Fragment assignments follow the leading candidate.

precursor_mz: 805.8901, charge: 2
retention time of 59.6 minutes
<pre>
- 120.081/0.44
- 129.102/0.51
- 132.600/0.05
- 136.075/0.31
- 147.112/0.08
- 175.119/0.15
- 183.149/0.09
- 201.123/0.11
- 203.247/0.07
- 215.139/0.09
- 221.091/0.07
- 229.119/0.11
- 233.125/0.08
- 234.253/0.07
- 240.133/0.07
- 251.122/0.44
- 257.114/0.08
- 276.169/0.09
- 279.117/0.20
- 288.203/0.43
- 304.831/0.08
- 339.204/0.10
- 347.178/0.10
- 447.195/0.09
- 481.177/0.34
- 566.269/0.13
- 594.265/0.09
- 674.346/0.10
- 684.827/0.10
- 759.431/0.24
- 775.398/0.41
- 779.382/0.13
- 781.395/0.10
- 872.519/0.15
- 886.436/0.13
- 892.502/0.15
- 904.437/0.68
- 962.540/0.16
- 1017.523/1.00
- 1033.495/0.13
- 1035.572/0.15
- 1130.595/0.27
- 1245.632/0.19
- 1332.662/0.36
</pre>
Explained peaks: 175.119 is y1 +R | 288.203 is y2 +L | 674.346 is y6 | 775.398 is y7 +T | 904.437 is y8 +E | 1017.523 is y9 +I | 1130.595 is y10 +I | 1245.632 is y11 +D | 1332.662 is y12 +S | 279.117 is b2 +MF | 481.177 is b4 +SD | 594.265 is b5 +I | 886.436 is y8-H2O | 251.122 is a2 | 201.123 is DI-CO internal | 229.119 is DI internal | 120.081 is imm F
Top candidate: MFSDIIETAEADLR
ID confidence: confident, 99%
Mods: none
Calculated mass: 1609.7658 Da
Matched intensity: 61%
From protein: Phosphoserine aminotransferase (serC, B0MCE5)
Residues: 47-60
Species: Anaerostipes caccae
Observed mass: 1609.766 Da
Stretches of unproven order: M1-F2, A9-D12

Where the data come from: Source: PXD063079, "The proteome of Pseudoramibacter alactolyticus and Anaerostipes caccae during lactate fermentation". Species in the dataset: Anaerostipes caccae and Pseudoramibacter alactolyticus. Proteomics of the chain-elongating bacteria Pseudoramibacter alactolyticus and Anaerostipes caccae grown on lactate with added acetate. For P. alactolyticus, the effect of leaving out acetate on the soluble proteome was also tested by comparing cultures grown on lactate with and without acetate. Sample conditions: material: cells; time: mid-exponential phase. The protease used was trypsin. The fragmentation method was HCD, and the measurements were made on Q Exactive.